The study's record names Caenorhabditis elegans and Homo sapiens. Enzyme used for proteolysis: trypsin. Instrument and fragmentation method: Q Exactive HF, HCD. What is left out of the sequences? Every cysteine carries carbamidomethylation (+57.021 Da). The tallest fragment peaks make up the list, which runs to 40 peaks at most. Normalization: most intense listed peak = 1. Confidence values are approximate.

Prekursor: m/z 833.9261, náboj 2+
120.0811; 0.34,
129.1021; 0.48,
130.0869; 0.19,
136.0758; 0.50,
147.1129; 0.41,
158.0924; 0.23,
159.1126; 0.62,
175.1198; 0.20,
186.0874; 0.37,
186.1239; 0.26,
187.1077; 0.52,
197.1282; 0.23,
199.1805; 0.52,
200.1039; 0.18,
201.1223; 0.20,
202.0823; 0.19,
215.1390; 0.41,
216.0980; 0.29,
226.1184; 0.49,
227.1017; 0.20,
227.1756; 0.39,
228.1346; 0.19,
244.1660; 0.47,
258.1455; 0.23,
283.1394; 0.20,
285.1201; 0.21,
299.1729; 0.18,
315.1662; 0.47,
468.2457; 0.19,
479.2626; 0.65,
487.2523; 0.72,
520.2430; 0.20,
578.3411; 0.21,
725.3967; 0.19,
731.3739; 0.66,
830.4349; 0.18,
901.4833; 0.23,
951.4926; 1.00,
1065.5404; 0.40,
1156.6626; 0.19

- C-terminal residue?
  Lysine, K.

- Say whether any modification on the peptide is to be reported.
  No, nothing to report.

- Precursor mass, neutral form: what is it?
  Take the m/z, subtract 1.00728, multiply what remains by 2, and you get 1665.838 Da.

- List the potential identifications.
  SVTNSLNPEFVGFQK
Match probability: 99%

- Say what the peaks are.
  951.4926 -> y8, 479.2626 -> y4, 159.1126 -> a2, 187.1077 -> b2, 129.1021 -> y1-H2O, 315.1662 -> int(VTN), 147.1129 -> y1, 1065.5404 -> y9, 120.0811 -> Imm-F, 258.1455 -> y2-NH3, 130.0869 -> y1-NH3, 725.3967 -> y6

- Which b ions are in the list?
  b2.

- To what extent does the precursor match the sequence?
  Calculation gives m/z 833.9254, hence an error of +0.8 ppm.

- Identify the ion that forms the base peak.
  The peak at m/z 951.4926 comes from y8, that is, the last 8 residues (PEFVGFQK), charge 1+.